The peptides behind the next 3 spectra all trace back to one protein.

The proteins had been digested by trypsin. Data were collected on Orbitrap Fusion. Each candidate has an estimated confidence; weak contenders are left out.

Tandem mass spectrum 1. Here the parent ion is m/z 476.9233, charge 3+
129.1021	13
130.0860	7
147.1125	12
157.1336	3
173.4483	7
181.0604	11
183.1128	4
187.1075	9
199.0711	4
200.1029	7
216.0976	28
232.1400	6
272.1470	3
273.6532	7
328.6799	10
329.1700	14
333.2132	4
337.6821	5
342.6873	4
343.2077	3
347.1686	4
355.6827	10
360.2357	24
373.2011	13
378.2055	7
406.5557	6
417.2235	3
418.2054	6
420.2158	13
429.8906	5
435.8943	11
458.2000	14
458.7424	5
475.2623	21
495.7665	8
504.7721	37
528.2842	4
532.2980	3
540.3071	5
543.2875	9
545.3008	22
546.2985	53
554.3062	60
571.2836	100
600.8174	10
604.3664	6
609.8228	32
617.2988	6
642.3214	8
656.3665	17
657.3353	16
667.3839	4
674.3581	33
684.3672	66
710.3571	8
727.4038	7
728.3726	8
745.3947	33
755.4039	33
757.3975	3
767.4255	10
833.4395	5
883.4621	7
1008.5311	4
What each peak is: b5+ 571.2836, b6+ 684.3672, y5+ 546.2985, b7+ 755.4039, y7+ 745.3947, y6+ 674.3581, y3+ 360.2357, y4+ 475.2623, y6-NH3+ 657.3353, y6-NH3++ 329.1700, b4+ 458.2000, y7++ 373.2011, y1-H2O+ 129.1021, y1+ 147.1125, y6-H2O++ 328.6799, a5+ 543.2875, y7-NH3+ 728.3726, int AQ 200.1029, b8+ 883.4621, y1-NH3+ 130.0860, y5++ 273.6532, b7++ 378.2055, y6++ 337.6821, y5-H2O+ 528.2842, b6++ 342.6873, y3-NH3+ 343.2077
Likeliest peptide: DRDALIAQADGRK (firm)

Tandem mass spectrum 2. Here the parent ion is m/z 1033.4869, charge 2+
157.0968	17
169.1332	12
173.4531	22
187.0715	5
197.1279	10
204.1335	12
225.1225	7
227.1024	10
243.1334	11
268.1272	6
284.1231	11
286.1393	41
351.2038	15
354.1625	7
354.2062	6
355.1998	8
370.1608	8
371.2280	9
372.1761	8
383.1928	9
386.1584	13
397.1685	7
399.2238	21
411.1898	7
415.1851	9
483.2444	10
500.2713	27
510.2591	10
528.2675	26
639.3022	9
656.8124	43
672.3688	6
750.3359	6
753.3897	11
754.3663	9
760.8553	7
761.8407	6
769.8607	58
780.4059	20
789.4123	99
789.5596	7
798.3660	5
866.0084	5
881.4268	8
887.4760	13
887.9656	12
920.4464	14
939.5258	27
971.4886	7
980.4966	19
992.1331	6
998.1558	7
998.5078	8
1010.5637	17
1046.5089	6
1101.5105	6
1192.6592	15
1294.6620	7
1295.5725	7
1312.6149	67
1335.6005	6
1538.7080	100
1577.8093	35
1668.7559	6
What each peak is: y14+ 1538.7080, y12+ 1312.6149, y14++ 769.8607, y12++ 656.8124, b3+ 286.1393, a5+ 500.2713, b5+ 528.2675, b4+ 399.2238, b2+ 157.0968, y3+ 351.2038, y2+ 204.1335, int EL 243.1334, int EP 227.1024, b5-H2O+ 510.2591, b7+ 754.3663, a4+ 371.2280, y8+ 881.4268, int ELE 372.1761, y14-H2O++ 760.8553, int EL-H2O 225.1225, b12-H2O+ 1295.5725, y10+ 1101.5105, b3-H2O+ 268.1272
Likeliest peptide: GVELEPEPNGYQESSVFGK (firm)

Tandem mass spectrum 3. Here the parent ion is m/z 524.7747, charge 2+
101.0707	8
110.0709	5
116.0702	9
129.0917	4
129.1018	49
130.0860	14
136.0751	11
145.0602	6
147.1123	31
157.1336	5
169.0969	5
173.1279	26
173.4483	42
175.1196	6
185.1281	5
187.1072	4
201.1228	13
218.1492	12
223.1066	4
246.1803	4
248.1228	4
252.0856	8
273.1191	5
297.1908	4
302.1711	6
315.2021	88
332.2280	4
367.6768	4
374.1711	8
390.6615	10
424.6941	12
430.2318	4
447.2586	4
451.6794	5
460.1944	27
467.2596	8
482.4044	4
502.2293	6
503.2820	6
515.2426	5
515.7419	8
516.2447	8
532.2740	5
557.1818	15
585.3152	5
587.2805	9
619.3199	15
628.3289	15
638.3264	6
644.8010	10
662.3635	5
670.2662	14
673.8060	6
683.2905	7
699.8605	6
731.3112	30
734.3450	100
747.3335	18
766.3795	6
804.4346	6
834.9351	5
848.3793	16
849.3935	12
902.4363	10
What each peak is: b6+ 734.3450, y3+ 315.2021, y1-H2O+ 129.1018, y1+ 147.1123, b5+ 619.3199, y1-NH3+ 130.0860, y2-NH3+ 201.1228, y2+ 218.1492, Imm-Y 136.0751, b8+ 902.4363, y8++ 467.2596, b6++ 367.6768, y4+ 430.2318, y3-H2O+ 297.1908
Likeliest peptide: DRAYIDPAK (firm)

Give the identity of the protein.
4Fe-4S binding domain protein (CLOSTASPAR_04943, C0D6P5, [Clostridium] asparagiforme).

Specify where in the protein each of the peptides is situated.
DRAYIDPAK (122-130), GVELEPEPNGYQESSVFGK (357-375), DRDALIAQADGRK (454-466).

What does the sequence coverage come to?
Together they cover 41 out of 484 residues (8%).